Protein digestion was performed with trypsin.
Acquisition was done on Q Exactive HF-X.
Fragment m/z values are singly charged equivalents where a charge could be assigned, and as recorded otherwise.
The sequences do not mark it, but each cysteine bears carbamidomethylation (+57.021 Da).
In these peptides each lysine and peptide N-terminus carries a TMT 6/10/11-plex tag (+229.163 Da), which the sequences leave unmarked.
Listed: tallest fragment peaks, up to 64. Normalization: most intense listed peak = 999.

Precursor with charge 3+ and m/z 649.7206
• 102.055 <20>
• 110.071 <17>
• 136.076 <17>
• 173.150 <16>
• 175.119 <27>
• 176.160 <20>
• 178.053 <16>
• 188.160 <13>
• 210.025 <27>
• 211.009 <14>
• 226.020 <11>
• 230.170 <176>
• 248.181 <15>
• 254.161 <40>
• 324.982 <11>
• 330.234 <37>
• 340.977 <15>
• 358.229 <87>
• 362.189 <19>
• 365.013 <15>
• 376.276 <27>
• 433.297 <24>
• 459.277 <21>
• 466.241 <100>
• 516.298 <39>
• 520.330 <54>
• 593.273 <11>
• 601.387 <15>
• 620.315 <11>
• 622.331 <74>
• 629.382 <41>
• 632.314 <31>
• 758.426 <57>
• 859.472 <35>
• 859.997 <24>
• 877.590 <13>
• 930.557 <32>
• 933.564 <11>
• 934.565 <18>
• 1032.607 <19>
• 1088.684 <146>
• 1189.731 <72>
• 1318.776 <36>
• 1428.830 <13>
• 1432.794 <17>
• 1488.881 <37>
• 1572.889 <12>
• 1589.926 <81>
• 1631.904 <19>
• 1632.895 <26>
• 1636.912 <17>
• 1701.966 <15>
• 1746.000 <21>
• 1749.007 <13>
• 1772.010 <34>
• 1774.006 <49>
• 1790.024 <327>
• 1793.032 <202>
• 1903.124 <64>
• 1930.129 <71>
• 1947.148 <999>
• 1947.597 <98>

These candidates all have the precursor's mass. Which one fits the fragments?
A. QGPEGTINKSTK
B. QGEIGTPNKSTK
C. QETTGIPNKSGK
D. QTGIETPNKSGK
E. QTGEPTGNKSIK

D
Count of matched b and y ions: 3 for A, 3 for B, 9 for C, 15 for D and 6 for E.

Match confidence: 99%
Ion assignments: 102.055 = imm(E), 230.170 = cleaved tag, 330.234 = a1, 358.229 = b1, 376.276 = y1, 433.297 = y2, 459.277 = b2, 516.298 = b3, 520.330 = y3, 601.387 = a4, 629.382 = b4, 758.426 = b5, 859.472 = b6, 877.590 = y4, 1088.684 = y6, 1189.731 = y7, 1318.776 = y8, 1488.881 = y10, 1572.889 = y11-NH3, 1589.926 = y11, 1947.148 = parent